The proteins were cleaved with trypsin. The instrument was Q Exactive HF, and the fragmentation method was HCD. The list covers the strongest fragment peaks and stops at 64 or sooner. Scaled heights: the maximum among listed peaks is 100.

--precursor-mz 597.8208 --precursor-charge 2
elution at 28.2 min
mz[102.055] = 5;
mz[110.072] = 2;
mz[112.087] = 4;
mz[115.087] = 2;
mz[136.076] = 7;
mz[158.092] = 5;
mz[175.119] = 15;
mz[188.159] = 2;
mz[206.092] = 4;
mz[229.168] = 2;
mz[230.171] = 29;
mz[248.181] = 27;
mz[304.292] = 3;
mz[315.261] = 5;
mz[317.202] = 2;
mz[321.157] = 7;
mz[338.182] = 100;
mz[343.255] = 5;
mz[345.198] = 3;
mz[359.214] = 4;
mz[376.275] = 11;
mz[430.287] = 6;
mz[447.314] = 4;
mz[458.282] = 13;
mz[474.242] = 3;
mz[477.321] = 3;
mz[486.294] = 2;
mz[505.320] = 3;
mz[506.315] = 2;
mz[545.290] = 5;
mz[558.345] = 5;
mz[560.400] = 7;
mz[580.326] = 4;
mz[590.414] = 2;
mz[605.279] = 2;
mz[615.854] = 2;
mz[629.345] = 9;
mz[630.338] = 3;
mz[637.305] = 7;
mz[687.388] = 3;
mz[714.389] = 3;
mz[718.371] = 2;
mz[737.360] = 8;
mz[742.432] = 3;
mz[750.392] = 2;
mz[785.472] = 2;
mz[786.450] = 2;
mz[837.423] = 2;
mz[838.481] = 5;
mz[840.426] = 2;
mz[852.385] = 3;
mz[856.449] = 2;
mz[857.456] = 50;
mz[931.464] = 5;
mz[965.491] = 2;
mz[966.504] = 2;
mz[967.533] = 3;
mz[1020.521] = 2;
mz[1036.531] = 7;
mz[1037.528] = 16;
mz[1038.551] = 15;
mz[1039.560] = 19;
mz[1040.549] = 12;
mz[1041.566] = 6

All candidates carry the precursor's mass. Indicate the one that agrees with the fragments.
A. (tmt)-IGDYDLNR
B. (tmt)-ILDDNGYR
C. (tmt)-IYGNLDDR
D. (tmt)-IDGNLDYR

Which one? D, (tmt)-IDGNLDYR. Series b and y, matched ions: 4 for A, 6 for B, 5 for C and 10 for D.

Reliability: almost certain, 99%
Identified fragments: 175.119 -> y1; 338.182 -> y2; 737.360 -> y6; 852.385 -> y7; 343.255 -> b1; 458.282 -> b2; 629.345 -> b4; 742.432 -> b5; 857.456 -> b6; 1020.521 -> b7; 158.092 -> y1-NH3; 321.157 -> y2-NH3; 840.426 -> b6-NH3; 315.261 -> a1; 430.287 -> a2; 112.087 -> immonium R-NH3; 136.076 -> immonium Y; 230.171 -> intact tag